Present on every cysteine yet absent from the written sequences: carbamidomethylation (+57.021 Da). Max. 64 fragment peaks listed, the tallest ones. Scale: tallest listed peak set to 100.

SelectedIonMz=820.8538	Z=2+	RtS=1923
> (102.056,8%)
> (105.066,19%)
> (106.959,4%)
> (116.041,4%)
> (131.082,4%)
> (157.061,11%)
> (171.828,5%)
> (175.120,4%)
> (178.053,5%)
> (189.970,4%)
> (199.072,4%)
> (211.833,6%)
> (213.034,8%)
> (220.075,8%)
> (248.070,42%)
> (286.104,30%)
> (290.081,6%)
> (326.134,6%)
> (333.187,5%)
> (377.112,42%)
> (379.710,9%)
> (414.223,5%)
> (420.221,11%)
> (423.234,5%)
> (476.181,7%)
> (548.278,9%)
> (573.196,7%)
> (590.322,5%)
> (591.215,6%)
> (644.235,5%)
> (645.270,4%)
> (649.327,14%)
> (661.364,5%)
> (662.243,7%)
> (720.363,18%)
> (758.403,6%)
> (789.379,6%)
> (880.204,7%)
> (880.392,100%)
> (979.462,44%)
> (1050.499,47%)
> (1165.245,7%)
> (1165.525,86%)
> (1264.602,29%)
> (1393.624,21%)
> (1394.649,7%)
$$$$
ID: SCEVDAVCATQSGTR (prob. 0.99)
Error: +0.0 ppm
Matched intensity: 71%
Bond coverage: 12 of 14
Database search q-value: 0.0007
Precursor neutral mass: 1639.693 Da
Specificity: one end was not made by the enzyme
Matched peaks: y8+ = 880.392, y11+ = 1165.525, y10+ = 1050.499, y9+ = 979.462, b3+ = 377.112, b2+ = 248.070, y12+ = 1264.602, y7+ = 720.363, y6+ = 649.327, y4+ = 420.221, y5+ = 548.278, imm(E) = 102.056, a2+ = 220.075, b4+ = 476.181, b6+ = 662.243, b5-H2O+ = 573.196, internal-CE = 290.081, b6-H2O+ = 644.235, y3+ = 333.187, y1+ = 175.120

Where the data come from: Cleaved with trypsin. Fragmentation by HCD; spectra measured on Q Exactive.